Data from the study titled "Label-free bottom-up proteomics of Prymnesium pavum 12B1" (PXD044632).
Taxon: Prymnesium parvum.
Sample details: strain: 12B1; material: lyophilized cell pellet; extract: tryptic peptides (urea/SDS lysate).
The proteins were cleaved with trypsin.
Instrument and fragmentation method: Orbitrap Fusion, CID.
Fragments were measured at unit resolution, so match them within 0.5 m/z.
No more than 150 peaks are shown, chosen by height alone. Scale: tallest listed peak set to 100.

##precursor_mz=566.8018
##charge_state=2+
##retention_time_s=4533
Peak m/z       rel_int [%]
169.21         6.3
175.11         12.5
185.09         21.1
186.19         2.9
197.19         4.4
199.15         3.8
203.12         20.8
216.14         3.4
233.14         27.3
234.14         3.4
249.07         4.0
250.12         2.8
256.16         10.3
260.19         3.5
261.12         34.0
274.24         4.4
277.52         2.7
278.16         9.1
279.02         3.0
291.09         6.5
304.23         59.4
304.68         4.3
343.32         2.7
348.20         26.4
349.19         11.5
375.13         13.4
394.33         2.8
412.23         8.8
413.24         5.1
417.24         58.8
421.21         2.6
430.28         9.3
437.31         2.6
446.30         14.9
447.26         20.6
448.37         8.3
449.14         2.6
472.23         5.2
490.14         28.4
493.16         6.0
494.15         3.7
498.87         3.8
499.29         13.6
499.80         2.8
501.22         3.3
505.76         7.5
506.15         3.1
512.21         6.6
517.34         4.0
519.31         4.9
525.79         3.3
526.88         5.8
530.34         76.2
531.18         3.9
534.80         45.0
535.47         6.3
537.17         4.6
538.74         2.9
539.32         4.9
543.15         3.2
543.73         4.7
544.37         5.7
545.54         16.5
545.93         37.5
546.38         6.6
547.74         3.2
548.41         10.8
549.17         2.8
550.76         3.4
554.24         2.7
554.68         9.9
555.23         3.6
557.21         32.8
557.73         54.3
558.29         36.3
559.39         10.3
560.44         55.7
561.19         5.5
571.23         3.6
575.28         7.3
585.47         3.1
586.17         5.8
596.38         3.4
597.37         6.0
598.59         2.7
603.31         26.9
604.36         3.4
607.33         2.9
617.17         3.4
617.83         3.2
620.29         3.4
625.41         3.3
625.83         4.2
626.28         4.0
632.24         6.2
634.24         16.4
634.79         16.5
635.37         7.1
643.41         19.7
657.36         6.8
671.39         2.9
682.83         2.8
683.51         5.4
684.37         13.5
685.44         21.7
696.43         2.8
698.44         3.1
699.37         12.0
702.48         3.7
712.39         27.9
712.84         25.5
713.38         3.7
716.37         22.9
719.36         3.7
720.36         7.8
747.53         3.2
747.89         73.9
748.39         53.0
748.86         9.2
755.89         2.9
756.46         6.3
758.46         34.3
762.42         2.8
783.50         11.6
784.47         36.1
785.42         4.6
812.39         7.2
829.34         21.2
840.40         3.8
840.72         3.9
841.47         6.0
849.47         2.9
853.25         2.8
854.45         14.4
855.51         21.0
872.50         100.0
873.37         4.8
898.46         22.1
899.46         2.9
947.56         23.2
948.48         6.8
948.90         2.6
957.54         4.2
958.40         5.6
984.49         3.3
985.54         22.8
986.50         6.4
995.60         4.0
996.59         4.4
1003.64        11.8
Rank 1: M[Oxidation]LNDILIER (confident, 99%)
Chemical formula: C48H85N13O16S
Theoretical neutral mass: 1131.5958 Da
Error: -6.0 ppm
Explained intensity: 38%
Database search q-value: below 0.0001
Protein: Protein kinase domain-containing protein (AB1Y20_012103, A0AB34IQ98)
Organism: Prymnesium parvum
Residues whose order the peaks leave open: none
Peaks accounted for: [(175.11, "y1"), (233.14, "a2"), (261.12, "b2"), (304.23, "y2"), (375.13, "b3"), (417.24, "y3"), (472.23, "b4-H2O"), (490.14, "b4"), (530.34, "y4"), (531.18, "y4 13C"), (557.73, "parent-H2O++"), (603.31, "b5"), (604.36, "b5 13C"), (625.41, "y5-H2O"), (643.41, "y5"), (699.37, "b6-NH3"), (716.37, "b6"), (758.46, "y6"), (812.39, "b7-NH3"), (829.34, "b7"), (854.45, "y7-H2O"), (855.51, "y7-NH3"), (872.50, "y7"), (873.37, "y7 13C"), (958.40, "b8"), (985.54, "y8"), (986.50, "y8 13C")]